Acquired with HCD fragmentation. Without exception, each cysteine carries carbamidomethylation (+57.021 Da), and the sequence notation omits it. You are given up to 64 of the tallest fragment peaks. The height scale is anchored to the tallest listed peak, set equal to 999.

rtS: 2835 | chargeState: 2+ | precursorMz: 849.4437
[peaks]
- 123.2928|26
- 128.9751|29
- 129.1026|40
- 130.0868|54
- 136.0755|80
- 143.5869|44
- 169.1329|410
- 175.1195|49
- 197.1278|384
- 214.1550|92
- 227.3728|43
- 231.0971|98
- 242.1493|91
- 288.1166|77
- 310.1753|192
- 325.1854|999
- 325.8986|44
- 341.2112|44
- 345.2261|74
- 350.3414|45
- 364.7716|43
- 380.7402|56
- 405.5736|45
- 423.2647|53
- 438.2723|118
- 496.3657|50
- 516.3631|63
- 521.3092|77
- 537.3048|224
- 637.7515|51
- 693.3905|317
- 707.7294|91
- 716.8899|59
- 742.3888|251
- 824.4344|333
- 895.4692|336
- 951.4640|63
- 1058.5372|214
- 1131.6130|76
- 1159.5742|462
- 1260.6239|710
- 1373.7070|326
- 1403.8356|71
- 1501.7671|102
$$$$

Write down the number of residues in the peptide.
Its length is 15 residues.

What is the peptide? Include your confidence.
PVQLTTYAMGVNIYK (confidence 0.99)

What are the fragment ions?
325.1854 b3 | 1260.6239 y11 | 1159.5742 y10 | 169.1329 a2 | 197.1278 b2 | 895.4692 y8 | 824.4344 y7 | 1373.7070 y12 | 693.3905 y6 | 742.3888 y13-18^2+ | 537.3048 y4 | 1058.5372 y9 | 310.1753 y2 | 438.2723 b4 | 1501.7671 y13 | 214.1550 internal-QL-28 | 242.1493 internal-QL | 136.0755 Imm-Y | 521.3092 b5-18 | 130.0868 y1-17 | 423.2647 y3 | 129.1026 y1-18

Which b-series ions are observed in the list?
b2, b3 and b4.

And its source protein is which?
Large ribosomal subunit protein mL54 (MRPL54, Q6P161), residues 65 to 79.

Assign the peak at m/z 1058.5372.
m/z: 1058.5372 | Ion: y9 | Description: the last 9 residues (YAMGVNIYK), charge 1+

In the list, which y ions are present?
y2, y3, y4, y6, y7, y8, y9, y10, y11, y12 and y13.